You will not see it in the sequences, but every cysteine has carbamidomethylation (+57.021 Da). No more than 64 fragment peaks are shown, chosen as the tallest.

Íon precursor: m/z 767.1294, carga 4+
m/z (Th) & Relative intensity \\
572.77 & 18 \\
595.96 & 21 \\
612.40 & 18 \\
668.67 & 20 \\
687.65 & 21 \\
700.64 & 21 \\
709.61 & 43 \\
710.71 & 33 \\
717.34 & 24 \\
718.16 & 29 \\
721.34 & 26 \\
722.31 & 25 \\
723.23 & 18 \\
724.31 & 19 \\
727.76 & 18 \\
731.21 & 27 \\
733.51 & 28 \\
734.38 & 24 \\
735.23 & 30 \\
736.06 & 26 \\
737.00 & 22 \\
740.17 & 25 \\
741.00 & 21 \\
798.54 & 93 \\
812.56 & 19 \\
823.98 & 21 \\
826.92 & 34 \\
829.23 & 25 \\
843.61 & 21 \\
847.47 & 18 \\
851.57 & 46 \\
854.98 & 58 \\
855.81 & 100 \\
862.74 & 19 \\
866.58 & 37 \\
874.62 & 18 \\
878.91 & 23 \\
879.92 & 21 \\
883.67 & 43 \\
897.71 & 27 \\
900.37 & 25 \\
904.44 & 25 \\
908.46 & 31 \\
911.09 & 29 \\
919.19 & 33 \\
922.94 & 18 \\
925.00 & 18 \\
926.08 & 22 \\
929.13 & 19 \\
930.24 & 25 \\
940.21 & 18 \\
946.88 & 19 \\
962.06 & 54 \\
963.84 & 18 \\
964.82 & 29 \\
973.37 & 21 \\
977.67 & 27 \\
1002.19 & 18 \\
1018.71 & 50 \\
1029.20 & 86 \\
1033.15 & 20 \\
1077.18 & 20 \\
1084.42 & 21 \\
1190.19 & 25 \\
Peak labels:
798.54,y13++
854.98,y14++ +L
904.44,y15++ +V
962.06,y16++ +D
1018.71,y17++ +L
826.92,y21+++
855.81,y22+++ +S
900.37,b9-NH3
Sequence: NDSALSVETLLDVLVCLYTECSHSALR (confidence 90%)
Formula: C130H213N35O46S2
Calculated monoisotopic mass: 3064.4845 Da
Bond coverage: 7 of 26
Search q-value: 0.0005
Organism: Mus musculus
Observed mass: 3064.488 Da
Residues the ladder does not order: N1-L5, V7-L10, V15-R27

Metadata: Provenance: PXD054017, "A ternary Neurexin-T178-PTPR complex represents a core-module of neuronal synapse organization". Species in the dataset: Mus musculus and Rattus norvegicus. Sample conditions: material: brain membrane fraction; treatment: affinity purification with anti-NRX1-3; method: Orbitrap Elite, CID top10. For digestion, trypsin was used. Fragment masses are of low resolution, good to about 0.5 m/z.